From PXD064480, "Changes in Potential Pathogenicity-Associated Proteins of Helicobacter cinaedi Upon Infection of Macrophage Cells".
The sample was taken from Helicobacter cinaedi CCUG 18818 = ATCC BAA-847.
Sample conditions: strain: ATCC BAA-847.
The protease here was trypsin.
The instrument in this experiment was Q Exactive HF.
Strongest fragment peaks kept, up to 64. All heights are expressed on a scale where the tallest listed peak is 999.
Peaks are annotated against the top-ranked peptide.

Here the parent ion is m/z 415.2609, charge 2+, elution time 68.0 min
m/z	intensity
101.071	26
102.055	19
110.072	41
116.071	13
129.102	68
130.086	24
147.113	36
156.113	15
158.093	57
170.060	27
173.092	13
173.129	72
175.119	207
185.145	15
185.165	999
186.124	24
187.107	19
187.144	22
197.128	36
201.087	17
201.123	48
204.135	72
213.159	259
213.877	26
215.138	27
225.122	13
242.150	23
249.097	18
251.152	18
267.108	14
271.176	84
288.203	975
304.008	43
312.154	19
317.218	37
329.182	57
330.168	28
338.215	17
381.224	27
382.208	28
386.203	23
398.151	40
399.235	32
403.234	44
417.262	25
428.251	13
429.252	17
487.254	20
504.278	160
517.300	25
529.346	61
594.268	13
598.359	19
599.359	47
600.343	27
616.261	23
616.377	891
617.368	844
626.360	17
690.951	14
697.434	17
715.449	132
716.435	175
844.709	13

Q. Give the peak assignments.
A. y1-NH3 158.093 | y1 175.119 | a2 185.165 | int. IT-CO 187.144 | int. IT-H2O 197.128 | b2 213.159 | int. IT 215.138 | y2-NH3 271.176 | y2 288.203 | int. ITD-H2O 312.154 | int. ITD 330.168 | y3-NH3 386.203 | y3 403.234 | y4-NH3 487.254 | y4 504.278 | y5-H2O 599.359 | y5-NH3 600.343 | y5 617.368 | y6 716.435

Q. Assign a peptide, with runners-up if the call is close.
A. LVITDIR
Probability correct: 0.99